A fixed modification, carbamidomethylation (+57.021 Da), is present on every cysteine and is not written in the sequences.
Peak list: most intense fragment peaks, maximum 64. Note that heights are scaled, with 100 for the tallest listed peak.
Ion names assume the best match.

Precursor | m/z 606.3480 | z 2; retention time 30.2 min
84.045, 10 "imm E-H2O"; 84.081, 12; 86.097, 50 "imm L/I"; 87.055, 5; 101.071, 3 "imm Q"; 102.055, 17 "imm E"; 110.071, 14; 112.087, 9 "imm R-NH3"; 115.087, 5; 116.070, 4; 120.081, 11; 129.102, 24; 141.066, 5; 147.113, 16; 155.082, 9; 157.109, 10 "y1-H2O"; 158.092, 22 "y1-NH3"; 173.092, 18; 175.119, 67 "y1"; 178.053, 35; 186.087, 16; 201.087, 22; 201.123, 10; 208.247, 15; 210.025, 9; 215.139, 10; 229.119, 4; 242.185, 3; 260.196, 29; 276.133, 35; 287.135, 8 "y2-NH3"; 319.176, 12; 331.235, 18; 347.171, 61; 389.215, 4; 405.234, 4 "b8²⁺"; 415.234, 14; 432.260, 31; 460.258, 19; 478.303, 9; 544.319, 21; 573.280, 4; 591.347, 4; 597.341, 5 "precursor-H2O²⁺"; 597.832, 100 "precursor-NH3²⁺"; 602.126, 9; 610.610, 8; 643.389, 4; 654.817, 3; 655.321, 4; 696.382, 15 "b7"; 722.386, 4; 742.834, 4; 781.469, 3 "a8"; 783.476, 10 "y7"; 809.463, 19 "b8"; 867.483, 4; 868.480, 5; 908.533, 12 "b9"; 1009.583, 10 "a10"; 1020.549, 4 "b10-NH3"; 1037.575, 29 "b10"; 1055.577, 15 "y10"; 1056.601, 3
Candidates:
1. RGQSPGLLVER - 99%
PTMs: none
Elemental formula: C51H90N18O16
Theoretical neutral mass: 1210.6782 Da
Precursor error: +2.7 ppm
Intensity explained: 43%
Bond coverage: 6 of 10
Protein's organism: Amycolatopsis mediterranei
Observed mass: 1210.681 Da

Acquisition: The sample was prepared from Amycolatopsis mediterranei S699. The sample: material: cells. Digestion protease: trypsin. The data come from Q Exactive.